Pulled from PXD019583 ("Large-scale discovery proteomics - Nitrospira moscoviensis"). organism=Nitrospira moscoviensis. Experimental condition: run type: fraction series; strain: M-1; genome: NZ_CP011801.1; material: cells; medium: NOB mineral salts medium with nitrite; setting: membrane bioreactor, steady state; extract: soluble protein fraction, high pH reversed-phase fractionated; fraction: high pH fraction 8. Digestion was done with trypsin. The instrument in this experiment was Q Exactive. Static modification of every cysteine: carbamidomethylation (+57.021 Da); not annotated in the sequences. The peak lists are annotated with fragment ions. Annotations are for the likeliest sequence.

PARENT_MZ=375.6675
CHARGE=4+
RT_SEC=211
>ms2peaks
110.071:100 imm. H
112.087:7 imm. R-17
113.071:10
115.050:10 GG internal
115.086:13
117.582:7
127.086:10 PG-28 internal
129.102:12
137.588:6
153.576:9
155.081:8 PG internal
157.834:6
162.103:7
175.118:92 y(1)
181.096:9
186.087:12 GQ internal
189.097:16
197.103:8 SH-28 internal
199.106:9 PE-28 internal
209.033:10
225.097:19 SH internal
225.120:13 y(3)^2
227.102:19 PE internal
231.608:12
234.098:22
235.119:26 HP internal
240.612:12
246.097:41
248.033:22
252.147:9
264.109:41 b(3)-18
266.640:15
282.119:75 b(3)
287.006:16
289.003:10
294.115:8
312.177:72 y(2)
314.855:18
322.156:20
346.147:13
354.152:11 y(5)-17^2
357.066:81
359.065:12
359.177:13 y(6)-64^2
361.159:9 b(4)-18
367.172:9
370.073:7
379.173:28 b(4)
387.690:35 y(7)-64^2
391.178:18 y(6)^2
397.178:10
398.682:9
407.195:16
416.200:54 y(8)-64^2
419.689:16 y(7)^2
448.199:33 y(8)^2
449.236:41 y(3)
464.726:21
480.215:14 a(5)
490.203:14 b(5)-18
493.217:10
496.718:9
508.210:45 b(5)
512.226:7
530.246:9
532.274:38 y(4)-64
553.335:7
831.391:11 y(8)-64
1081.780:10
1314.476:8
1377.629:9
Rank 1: GSHPEPGGGQM[+15.9949]HHR (prob. 0.99)
Formula: C60H90N24O20S; Monoisotopic mass: 1498.6484 Da; Precursor error: -5.0 ppm; Bonds covered: 9 of 13; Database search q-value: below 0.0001; Protein: DUF1579 domain-containing protein (NITMOv2_0449, A0A0K2G7H0); Protein positions: 150-163; Precursor neutral mass: 1498.641 Da